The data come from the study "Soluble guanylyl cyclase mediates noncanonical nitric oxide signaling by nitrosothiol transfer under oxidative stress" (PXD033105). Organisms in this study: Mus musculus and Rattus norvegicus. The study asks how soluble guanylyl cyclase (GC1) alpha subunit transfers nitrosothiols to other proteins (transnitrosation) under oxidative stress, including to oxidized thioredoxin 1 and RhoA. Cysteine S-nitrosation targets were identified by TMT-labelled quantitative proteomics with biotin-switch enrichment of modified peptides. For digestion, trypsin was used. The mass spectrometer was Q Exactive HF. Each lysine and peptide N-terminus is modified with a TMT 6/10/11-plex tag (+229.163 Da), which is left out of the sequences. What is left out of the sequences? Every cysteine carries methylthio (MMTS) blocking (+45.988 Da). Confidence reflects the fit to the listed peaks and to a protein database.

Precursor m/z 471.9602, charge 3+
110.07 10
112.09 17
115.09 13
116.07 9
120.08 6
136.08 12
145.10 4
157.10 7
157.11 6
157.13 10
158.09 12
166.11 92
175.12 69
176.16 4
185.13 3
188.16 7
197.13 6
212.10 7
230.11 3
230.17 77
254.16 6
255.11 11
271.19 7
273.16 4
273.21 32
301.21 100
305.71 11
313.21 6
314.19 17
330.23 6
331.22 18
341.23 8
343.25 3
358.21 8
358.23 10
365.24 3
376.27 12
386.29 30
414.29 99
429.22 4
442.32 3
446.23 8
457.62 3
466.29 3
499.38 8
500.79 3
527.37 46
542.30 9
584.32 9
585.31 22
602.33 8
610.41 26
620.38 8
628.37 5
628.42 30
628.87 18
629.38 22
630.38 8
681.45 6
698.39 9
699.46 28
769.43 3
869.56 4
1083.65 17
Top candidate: AIITALGVDRR
Estimated probability: 99%
Modifications: only the fixed ones; Calculated mass: 1412.8666 Da; Mass error: -5.6 ppm; Cleavages seen: 9 of 10; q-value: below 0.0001; Measured neutral mass: 1412.859 Da
Assigned peaks:
301.21  b1
414.29  b2
166.11  y2++
230.17  whole tag
175.12  y1
527.37  b3
273.21  a1
386.29  a2
628.42  b4
699.46  b5
610.41  b4-H2O
585.31  y5-NH3
331.22  y2
112.09  immonium R-NH3
1083.65  b9
314.19  y2-NH3
158.09  y1-NH3
157.13  internal AL-CO
698.39  y6-NH3
584.32  y5-H2O
602.33  y5
499.38  a3
620.38  b10++
358.21  y6++
157.10  internal GV
313.21  y2-H2O
681.45  b5-H2O
157.11  y1-H2O
869.56  b7
429.22  y3-NH3
273.16  y4++
500.79  y9++
466.29  parent-NH3+++
769.43  y7-NH3
185.13  internal AL